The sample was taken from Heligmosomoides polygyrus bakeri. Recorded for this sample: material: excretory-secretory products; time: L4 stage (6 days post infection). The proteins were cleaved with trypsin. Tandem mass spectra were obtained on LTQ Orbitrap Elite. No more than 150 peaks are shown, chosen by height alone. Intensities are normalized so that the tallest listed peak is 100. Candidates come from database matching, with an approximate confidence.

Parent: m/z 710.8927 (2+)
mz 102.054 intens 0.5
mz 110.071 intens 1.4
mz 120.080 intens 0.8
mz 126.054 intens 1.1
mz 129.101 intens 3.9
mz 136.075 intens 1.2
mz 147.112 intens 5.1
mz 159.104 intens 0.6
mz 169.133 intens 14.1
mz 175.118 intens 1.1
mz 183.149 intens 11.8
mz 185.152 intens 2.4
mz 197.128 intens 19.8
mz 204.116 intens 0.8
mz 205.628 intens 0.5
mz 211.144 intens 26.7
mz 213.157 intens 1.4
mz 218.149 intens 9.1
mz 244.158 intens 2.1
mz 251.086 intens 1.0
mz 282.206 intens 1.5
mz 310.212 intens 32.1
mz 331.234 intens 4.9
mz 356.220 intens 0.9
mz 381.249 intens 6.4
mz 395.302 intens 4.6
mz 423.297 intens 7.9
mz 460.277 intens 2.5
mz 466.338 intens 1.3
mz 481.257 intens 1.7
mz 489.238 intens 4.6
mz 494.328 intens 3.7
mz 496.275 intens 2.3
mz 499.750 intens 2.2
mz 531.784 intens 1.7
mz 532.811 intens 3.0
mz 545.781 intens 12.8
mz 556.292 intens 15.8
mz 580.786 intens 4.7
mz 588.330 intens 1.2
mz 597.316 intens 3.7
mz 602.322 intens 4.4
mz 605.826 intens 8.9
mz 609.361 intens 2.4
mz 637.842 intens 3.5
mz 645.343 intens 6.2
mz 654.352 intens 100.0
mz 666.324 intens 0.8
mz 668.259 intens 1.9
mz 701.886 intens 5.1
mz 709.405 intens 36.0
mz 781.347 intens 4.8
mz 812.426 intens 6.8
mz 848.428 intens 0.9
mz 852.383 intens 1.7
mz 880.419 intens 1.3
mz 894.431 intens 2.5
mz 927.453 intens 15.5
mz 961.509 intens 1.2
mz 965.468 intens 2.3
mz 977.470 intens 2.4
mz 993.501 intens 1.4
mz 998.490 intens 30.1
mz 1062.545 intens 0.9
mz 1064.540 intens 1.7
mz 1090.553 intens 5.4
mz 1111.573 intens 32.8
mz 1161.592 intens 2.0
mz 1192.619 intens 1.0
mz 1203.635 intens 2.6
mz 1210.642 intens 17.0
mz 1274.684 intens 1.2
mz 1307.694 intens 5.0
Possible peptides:
* IPVLADTNHQ[Deamidated]IAK - 99%
Calculated monoisotopic mass: 1419.7722 Da; Precursor mass error: -0.9 ppm; Matched intensity: 82%; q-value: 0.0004; Precursor neutral mass: 1419.771 Da; Order not shown by the fragments: T7-H9
Identified fragments:
654.352	y12^2+
1111.573	y10
310.212	b3
998.490	y9
211.144	b2
197.128	int PV
1210.642	y11
556.292	y10^2+
927.453	y8
169.133	int PV-CO
545.781	b10^2+
183.149	a2
218.149	y2
605.826	y11^2+
423.297	b4
812.426	y7
381.249	int PVLA
645.343	y12-H2O^2+
1090.553	b10
147.112	y1
701.886	precursor-H2O^2+
1307.694	y12
331.234	y3
395.302	a4
602.322	b11^2+
129.101	y1-H2O
597.316	y11-NH3^2+
637.842	b12^2+
1203.635	b11
460.277	y4
609.361	b6
496.275	int PVLAD
499.750	y9^2+
481.257	b9^2+
110.071	immonium H
1274.684	b12
961.509	b9